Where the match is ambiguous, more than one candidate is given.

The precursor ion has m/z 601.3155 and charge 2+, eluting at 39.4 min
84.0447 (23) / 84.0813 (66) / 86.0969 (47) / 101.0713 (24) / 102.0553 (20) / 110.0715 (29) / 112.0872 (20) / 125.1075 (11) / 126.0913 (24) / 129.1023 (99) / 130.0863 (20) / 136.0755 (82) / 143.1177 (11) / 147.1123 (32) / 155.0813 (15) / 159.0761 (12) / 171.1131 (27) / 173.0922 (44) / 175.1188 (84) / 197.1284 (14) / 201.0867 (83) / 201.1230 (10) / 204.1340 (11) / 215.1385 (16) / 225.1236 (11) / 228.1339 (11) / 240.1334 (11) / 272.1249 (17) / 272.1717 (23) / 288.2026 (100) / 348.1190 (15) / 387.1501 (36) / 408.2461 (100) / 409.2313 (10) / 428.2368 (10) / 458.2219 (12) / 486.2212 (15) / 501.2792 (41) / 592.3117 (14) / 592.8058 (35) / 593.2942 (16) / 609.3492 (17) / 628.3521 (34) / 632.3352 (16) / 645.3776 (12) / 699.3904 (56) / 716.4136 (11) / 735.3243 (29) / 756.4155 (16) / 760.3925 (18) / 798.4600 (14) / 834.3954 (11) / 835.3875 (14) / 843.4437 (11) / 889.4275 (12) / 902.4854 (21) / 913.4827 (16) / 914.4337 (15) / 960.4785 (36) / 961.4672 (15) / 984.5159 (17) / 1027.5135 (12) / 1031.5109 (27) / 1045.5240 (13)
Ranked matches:
* (+42.01)-KAAEQAASDLR (75%)
Neutral mass: 1200.616 Da
Explained peaks: immonium E-18 84.0447; immonium K-17 84.0813; immonium L/I 86.0969; immonium Q 101.0713; immonium E 102.0553; immonium R-17 112.0872; a1 143.1177; b1 171.1131; y1 175.1188; b2-17 225.1236; internal-AAE 272.1249; y2 288.2026; parent-18(2+) 592.3117; parent-17(2+) 592.8058; y6 632.3352; y7 760.3925; y8 889.4275; b9 914.4337; y9 960.4785; b10 1027.5135; y10 1031.5109

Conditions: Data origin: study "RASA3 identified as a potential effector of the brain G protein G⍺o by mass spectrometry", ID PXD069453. The sample analysed here came from Mus musculus. Experimental condition: material: whole brain lysate immunoprecipitate; treatment: anti-Gαo IP, GTPγS; dose: 100 µM nucleotide; extract: gel plug in-gel tryptic digest. enzyme=trypsin. Spectra were acquired by HCD fragmentation; the instrument was Q Exactive Plus.